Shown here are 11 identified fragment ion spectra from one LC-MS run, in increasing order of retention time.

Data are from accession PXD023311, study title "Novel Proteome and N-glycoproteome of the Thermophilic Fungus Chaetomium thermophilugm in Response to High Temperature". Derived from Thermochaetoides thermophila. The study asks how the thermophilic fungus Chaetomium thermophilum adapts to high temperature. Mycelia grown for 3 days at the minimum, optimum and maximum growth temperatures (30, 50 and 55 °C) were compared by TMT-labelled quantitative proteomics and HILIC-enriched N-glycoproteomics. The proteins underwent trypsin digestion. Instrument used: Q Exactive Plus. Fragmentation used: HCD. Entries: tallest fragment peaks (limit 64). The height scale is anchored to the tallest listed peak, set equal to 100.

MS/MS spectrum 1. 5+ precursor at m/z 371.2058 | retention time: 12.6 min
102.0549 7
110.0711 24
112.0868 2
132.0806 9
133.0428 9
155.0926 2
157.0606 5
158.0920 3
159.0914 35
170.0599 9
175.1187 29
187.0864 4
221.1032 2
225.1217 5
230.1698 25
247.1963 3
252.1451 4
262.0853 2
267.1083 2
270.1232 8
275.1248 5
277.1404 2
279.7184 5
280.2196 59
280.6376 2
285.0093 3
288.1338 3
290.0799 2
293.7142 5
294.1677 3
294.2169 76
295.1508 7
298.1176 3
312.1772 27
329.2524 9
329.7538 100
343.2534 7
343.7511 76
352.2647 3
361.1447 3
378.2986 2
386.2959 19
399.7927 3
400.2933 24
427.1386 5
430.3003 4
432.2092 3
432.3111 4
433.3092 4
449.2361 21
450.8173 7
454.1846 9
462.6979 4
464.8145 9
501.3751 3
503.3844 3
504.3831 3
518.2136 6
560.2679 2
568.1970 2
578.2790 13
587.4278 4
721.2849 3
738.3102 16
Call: [TMT6plex]-K[TMT6plex]VIEWC[Carbamidomethyl]EHHR - 0.99
Peak labels:
  175.1187 y1
  312.1772 y2
  449.2361 y3
  225.1217 y3^2+
  578.2790 y4
  738.3102 y5
  462.6979 y6^2+
  587.4278 b1
  294.2169 b1^2+
  343.7511 b2^2+
  400.2933 b3^2+
  464.8145 b4^2+
  158.0920 y1-NH3
  294.1677 y2-H2O
  295.1508 y2-NH3
  432.2092 y3-NH3
  560.2679 y4-H2O
  280.6376 y4-H2O^2+
  721.2849 y5-NH3
  361.1447 y5-NH3^2+
  454.1846 y6-NH3^2+
  518.2136 y7-H2O^2+
  262.0853 int. C[Carbamidomethyl]E-CO
  267.1083 int. EH
  275.1248 int. HH
  290.0799 int. C[Carbamidomethyl]E
  427.1386 int. C[Carbamidomethyl]EH
  102.0549 immonium E
  110.0711 immonium H
  112.0868 immonium R-NH3
  133.0428 immonium C(cam)
  159.0914 immonium W
  230.1698 tag ion

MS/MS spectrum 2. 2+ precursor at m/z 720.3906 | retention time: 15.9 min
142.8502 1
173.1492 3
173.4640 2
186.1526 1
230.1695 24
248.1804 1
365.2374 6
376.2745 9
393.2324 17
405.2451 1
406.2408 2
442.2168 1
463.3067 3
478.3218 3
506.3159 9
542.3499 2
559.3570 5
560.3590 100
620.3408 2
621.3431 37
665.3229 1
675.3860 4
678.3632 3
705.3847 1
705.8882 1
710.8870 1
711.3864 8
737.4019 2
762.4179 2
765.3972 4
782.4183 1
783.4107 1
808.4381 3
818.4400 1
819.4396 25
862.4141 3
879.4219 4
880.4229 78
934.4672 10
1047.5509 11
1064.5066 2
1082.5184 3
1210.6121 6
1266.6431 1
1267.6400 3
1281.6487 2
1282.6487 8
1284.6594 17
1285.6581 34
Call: [TMT6plex]-YLDGSDPSK[TMT6plex] - 0.99
Peak labels:
  376.2745 y1
  463.3067 y2
  560.3590 y3
  675.3860 y4
  762.4179 y5
  819.4396 y6
  934.4672 y7
  1047.5509 y8
  393.2324 b1
  506.3159 b2
  621.3431 b3
  678.3632 b4
  765.3972 b5
  880.4229 b6
  1064.5066 b8
  542.3499 y3-H2O
  862.4141 b6-H2O
  365.2374 a1
  478.3218 a2
  737.4019 a5
  711.3864 parent-H2O^2+
  230.1695 tag ion

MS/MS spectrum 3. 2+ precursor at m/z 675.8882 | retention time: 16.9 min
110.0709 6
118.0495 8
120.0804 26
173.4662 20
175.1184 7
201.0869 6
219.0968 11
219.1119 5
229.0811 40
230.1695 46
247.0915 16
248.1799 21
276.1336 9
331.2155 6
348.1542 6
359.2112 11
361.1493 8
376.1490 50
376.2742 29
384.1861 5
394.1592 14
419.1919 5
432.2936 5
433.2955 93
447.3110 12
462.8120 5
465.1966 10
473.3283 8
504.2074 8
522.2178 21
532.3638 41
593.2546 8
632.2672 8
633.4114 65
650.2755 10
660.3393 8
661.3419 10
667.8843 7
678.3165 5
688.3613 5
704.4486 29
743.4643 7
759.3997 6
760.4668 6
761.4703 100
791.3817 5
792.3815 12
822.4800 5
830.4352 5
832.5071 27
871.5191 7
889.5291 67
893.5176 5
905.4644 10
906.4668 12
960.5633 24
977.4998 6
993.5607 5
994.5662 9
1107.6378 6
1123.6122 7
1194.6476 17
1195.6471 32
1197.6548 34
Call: [TMT6plex]-ETAEMIAK[TMT6plex] - 0.90
Peak labels:
  376.2742 y1
  447.3110 y2
  359.2112 b1
  660.3393 b4
  791.3817 b5
  331.2155 a1
  230.1695 tag ion

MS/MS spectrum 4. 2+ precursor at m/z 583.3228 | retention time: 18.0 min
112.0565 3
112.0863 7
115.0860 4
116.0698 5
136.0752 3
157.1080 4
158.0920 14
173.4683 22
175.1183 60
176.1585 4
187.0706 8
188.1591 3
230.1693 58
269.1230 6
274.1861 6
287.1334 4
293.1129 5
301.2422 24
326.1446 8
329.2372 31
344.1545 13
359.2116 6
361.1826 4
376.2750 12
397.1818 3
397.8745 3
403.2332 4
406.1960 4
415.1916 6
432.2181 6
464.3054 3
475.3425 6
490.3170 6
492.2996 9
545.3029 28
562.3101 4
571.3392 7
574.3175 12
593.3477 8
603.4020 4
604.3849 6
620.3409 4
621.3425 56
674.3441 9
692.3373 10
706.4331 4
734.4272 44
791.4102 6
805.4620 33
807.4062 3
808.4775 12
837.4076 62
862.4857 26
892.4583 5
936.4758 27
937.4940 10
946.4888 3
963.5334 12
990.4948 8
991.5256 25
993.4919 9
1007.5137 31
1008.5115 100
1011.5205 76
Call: [TMT6plex]-VYELAGER - 0.99
Peak labels:
  175.1183 y1
  361.1826 y3
  432.2181 y4
  545.3029 y5
  674.3441 y6
  837.4076 y7
  329.2372 b1
  492.2996 b2
  621.3425 b3
  734.4272 b4
  805.4620 b5
  862.4857 b6
  991.5256 b7
  157.1080 y1-H2O
  158.0920 y1-NH3
  287.1334 y2-NH3
  344.1545 y3-NH3
  415.1916 y4-NH3
  301.2422 a1
  464.3054 a2
  593.3477 a3
  706.4331 a4
  963.5334 a7
  574.3175 parent-H2O^2+
  187.0706 int. GE
  293.1129 int. YE
  406.1960 int. YEL
  112.0863 immonium R-NH3
  136.0752 immonium Y
  230.1693 tag ion

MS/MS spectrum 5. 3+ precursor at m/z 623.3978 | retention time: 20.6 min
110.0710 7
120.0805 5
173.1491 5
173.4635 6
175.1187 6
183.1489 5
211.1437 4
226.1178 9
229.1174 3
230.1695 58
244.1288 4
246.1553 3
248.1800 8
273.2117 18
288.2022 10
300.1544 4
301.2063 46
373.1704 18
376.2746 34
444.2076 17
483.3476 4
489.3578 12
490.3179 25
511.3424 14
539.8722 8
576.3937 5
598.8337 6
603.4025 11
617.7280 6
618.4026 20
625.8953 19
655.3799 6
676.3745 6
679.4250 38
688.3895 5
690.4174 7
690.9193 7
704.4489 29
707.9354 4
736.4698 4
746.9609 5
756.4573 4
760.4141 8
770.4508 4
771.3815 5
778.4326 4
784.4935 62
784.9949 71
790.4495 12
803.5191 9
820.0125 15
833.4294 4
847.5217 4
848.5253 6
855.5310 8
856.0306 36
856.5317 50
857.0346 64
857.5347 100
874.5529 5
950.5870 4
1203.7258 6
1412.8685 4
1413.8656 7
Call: [TMT6plex]-APLPLK[TMT6plex]GDEIK[TMT6plex] - 0.99
Peak labels:
  376.2746 y1
  489.3578 y2
  618.4026 y3
  790.4495 y5
  679.4250 y8^2+
  784.4935 y10^2+
  301.2063 b1
  511.3424 b3
  539.8722 b6^2+
  625.8953 b8^2+
  690.4174 b9^2+
  746.9609 b10^2+
  273.2117 a1
  483.3476 a3
  617.7280 parent-NH3^3+
  230.1695 tag ion
  690.9193 b9^2+ M+1
  784.9949 y10^2+ M+1

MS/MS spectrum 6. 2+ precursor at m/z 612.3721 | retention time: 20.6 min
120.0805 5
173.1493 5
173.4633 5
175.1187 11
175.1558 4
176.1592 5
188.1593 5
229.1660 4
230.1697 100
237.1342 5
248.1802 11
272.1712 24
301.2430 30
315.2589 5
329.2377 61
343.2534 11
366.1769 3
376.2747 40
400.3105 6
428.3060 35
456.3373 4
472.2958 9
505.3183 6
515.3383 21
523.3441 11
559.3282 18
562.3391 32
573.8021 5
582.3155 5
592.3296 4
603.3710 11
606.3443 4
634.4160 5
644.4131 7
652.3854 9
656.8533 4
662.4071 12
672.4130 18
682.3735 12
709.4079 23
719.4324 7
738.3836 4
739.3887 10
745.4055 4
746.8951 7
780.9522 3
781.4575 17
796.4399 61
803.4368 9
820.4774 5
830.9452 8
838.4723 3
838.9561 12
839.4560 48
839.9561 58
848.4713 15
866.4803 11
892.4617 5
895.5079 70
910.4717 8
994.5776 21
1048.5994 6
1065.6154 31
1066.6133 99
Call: [TMT6plex]-VVSFGEK[TMT6plex] - 0.99
Peak labels:
  376.2747 y1
  505.3183 y2
  562.3391 y3
  709.4079 y4
  796.4399 y5
  895.5079 y6
  329.2377 b1
  428.3060 b2
  515.3383 b3
  662.4071 b4
  719.4324 b5
  848.4713 b6
  301.2430 a1
  400.3105 a2
  634.4160 a4
  820.4774 a6
  603.3710 parent-H2O^2+
  120.0805 immonium F
  230.1697 tag ion

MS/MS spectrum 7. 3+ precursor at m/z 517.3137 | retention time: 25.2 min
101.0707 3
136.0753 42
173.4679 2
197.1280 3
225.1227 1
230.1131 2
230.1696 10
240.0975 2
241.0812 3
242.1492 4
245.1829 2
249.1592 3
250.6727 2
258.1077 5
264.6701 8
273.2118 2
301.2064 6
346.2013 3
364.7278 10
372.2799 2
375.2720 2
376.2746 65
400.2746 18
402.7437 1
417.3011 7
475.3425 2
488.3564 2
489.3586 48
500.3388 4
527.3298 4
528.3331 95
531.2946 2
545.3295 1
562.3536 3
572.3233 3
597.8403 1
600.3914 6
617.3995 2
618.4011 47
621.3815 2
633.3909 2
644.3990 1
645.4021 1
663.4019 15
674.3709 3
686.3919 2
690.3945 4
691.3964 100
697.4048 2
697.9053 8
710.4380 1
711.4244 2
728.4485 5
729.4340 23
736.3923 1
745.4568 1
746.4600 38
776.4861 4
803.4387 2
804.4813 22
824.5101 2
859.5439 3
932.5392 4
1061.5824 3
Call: [TMT6plex]-AVQYLQEIK[TMT6plex] - 0.99
Peak labels:
  376.2746 y1
  489.3586 y2
  245.1829 y2^2+
  618.4011 y3
  746.4600 y4
  859.5439 y5
  301.2064 b1
  400.2746 b2
  528.3331 b3
  691.3964 b4
  804.4813 b5
  932.5392 b6
  1061.5824 b7
  600.3914 y3-H2O
  728.4485 y4-H2O
  729.4340 y4-NH3
  364.7278 y4-H2O^2+
  674.3709 b4-NH3
  273.2118 a1
  372.2799 a2
  500.3388 a3
  663.4019 a4
  776.4861 a5
  230.1131 int. QE-CO
  240.0975 int. QE-H2O
  242.1492 int. LQ
  258.1077 int. QE
  101.0707 immonium Q
  136.0753 immonium Y
  230.1696 tag ion

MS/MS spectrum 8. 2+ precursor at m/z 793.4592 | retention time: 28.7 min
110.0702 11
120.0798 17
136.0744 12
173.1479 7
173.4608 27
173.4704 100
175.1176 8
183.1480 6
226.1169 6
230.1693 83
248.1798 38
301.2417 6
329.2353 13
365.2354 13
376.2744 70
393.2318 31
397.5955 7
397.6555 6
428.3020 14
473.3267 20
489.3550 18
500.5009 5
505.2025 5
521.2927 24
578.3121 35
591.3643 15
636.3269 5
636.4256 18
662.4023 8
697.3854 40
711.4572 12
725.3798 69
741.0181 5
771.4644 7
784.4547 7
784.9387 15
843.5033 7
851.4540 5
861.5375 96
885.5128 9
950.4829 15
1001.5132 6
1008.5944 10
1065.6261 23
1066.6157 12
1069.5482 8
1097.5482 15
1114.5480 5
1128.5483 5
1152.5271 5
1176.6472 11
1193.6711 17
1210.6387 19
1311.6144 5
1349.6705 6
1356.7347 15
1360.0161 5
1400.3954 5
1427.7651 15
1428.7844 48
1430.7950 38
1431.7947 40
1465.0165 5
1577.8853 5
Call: [TMT6plex]-YQGFPQFIK[TMT6plex] - 0.99
Peak labels:
  376.2744 y1
  489.3550 y2
  636.4256 y3
  861.5375 y5
  1008.5944 y6
  1065.6261 y7
  1193.6711 y8
  393.2318 b1
  521.2927 b2
  578.3121 b3
  725.3798 b4
  950.4829 b6
  1097.5482 b7
  1210.6387 b8
  1176.6472 y8-NH3
  365.2354 a1
  697.3854 a4
  784.4547 parent-H2O^2+
  784.9387 parent-NH3^2+
  226.1169 int. PQ
  120.0798 immonium F
  136.0744 immonium Y
  230.1693 tag ion

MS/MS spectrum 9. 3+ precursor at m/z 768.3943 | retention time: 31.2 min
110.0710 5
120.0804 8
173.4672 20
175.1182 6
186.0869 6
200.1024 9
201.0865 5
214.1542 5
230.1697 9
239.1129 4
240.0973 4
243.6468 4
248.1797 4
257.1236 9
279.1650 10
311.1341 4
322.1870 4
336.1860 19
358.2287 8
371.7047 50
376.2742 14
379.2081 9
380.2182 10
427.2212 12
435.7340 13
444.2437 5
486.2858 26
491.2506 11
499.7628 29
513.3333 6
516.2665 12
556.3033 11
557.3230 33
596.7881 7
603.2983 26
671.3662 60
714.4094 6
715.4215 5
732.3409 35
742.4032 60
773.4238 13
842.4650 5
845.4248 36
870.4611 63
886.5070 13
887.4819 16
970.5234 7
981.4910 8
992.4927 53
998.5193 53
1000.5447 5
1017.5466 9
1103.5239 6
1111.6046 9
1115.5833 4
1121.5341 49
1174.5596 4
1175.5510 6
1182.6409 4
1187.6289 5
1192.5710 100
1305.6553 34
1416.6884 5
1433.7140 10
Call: [TMT6plex]-QQANAQQIAEFLESHGFR - 0.99
Peak labels:
  175.1182 y1
  322.1870 y2
  379.2081 y3
  516.2665 y4
  603.2983 y5
  732.3409 y6
  845.4248 y7
  992.4927 y8
  1121.5341 y9
  1192.5710 y10
  596.7881 y10^2+
  1305.6553 y11
  1433.7140 y12
  358.2287 b1
  486.2858 b2
  557.3230 b3
  671.3662 b4
  742.4032 b5
  870.4611 b6
  998.5193 b7
  1111.6046 b8
  1182.6409 b9
  1103.5239 y9-H2O
  1174.5596 y10-H2O
  1175.5510 y10-NH3
  1416.6884 y12-NH3
  981.4910 b7-NH3
  714.4094 a5
  842.4650 a6
  970.5234 a7
  186.0869 int. AN
  200.1024 int. QA
  201.0865 int. AE
  257.1236 int. QQ
  110.0710 immonium H
  120.0804 immonium F
  230.1697 tag ion
Another precursor seems to contribute: [TMT6plex]-EAITEIMVADLGDTTHK[TMT6plex] [z=3] - y1 376.2742, y2 513.3333, b5 773.4238, b6 886.5070, y6 887.4819, b7 1017.5466, y8 1115.5833

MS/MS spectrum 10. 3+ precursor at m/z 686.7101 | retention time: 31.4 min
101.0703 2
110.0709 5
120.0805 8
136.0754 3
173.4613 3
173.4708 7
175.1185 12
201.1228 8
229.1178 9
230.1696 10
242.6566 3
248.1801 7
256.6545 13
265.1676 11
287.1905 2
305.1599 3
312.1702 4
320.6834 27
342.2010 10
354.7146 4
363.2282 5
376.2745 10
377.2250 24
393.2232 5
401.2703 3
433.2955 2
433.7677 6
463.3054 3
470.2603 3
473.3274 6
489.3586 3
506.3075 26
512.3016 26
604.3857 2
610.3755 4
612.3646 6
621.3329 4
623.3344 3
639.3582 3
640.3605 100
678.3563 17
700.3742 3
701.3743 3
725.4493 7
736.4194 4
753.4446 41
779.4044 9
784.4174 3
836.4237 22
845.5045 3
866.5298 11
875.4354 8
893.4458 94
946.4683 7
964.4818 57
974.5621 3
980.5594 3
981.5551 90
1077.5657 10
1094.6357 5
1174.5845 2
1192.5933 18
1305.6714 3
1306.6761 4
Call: [TMT6plex]-GPQQILDIAGGTGDIAFR - 0.99
Peak labels:
  175.1185 y1
  393.2232 y3
  506.3075 y4
  621.3329 y5
  678.3563 y6
  779.4044 y7
  836.4237 y8
  893.4458 y9
  964.4818 y10
  1077.5657 y11
  1192.5933 y12
  1305.6714 y13
  287.1905 b1
  512.3016 b3
  640.3605 b4
  753.4446 b5
  866.5298 b6
  981.5551 b7
  1094.6357 b8
  305.1599 y2-NH3
  875.4354 y9-H2O
  946.4683 y10-H2O
  1174.5845 y12-H2O
  701.3743 y14-NH3^2+
  623.3344 b4-NH3
  736.4194 b5-NH3
  612.3646 a4
  725.4493 a5
  201.1228 int. LD-CO
  229.1178 int. LD
  342.2010 int. ILD
  470.2603 int. QILD
  101.0703 immonium Q
  120.0805 immonium F
  230.1696 tag ion
  1306.6761 y13 M+1

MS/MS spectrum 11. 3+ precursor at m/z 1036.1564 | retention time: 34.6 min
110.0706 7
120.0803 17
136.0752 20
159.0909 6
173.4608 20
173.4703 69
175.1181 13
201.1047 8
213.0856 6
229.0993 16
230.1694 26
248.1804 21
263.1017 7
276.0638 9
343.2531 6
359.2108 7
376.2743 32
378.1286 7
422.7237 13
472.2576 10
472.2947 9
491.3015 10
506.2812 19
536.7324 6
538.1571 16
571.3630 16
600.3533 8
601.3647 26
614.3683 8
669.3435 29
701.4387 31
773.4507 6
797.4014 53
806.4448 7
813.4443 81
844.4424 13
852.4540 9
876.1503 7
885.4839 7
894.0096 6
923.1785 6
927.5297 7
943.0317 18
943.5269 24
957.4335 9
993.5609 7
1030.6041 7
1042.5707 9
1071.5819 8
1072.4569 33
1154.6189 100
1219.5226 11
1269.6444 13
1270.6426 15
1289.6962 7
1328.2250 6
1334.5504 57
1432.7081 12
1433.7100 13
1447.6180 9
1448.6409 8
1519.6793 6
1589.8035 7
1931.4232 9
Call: [TMT6plex]-EFYQC[Carbamidomethyl]DFDIAGVYDPMIPDAEIIR - 0.99
Peak labels:
  175.1181 y1
  601.3647 y5
  813.4443 y7
  1154.6189 y10
  1269.6444 y11
  1432.7081 y12
  359.2108 b1
  506.2812 b2
  669.3435 b3
  797.4014 b4
  957.4335 b5
  1072.4569 b6
  1219.5226 b7
  1334.5504 b8
  201.1047 int. PM-CO
  213.0856 int. DP
  229.0993 int. PM
  263.1017 int. DF
  276.0638 int. C[Carbamidomethyl]D
  378.1286 int. DFD
  538.1571 int. C[Carbamidomethyl]DFD
  120.0803 immonium F
  136.0752 immonium Y
  230.1694 tag ion
  1270.6426 y11 M+1
  1433.7100 y12 M+1